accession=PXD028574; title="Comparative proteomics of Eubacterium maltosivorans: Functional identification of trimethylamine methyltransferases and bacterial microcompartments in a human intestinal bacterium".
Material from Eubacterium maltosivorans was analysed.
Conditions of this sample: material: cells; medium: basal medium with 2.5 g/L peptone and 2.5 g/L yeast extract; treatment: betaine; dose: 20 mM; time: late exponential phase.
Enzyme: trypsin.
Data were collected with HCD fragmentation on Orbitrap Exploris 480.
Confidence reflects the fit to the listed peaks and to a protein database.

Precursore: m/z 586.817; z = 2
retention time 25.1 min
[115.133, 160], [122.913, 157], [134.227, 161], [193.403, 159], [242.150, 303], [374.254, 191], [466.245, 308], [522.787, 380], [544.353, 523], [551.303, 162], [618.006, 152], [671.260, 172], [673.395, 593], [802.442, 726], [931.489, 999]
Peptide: AGIEEEGLKAR
Assignment confidence: 99%
Modifications: none | Theoretical neutral mass: 1171.6197 Da | Share of listed intensity explained: 81% | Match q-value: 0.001 | From protein: Propanediol dehydratase medium subunit PduD (pduD, A0A4P9C8G2) | Location: 91-101 | Species: Eubacterium maltosivorans | Observed mass: 1171.619 Da | Termini: one end was not made by the enzyme
Marked peaks: y(3) +KAR (374.25), y(5) +GL (544.35), y(6) +E (673.40), y(7) +E (802.44), y(8) +E (931.49), y(8)++ (466.25), y(9)++ +I (522.79), y(10)++ +G (551.30), b(3) +AGI (242.15)